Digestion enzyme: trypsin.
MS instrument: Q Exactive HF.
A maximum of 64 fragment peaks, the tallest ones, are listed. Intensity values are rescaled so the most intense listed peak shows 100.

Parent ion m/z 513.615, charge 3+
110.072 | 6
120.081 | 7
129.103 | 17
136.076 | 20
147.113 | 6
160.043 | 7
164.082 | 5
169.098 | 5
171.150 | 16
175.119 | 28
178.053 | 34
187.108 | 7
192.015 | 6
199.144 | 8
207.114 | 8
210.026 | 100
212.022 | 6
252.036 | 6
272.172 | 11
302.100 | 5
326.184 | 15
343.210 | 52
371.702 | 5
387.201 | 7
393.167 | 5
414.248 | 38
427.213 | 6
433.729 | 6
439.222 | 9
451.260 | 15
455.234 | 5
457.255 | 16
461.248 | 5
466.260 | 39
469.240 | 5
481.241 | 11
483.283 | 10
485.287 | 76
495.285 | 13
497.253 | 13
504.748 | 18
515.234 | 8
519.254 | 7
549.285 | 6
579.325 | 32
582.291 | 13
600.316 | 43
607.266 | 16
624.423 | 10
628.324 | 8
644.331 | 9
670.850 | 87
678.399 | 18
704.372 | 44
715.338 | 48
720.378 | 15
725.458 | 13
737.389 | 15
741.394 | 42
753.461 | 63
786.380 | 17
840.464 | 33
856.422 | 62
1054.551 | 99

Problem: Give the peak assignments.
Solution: 175.12 y1 | 343.21 y3 | 414.25 y4 | 485.29 y5 | 600.32 y6 | 715.34 y7 | 786.38 y8 | 670.85 y13²⁺ | 720.38 y14²⁺ | 199.14 b2 | 624.42 b6 | 753.46 b7 | 1054.55 b10 | 326.18 y3-NH3 | 582.29 y6-H2O | 171.15 a2 | 169.10 int AP | 302.10 int ADD

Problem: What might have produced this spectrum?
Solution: VVVRVAEADDAAPAR (prob. 99%)

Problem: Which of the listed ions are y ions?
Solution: y1, y3, y4, y5, y6, y7, y8, y13 and y14.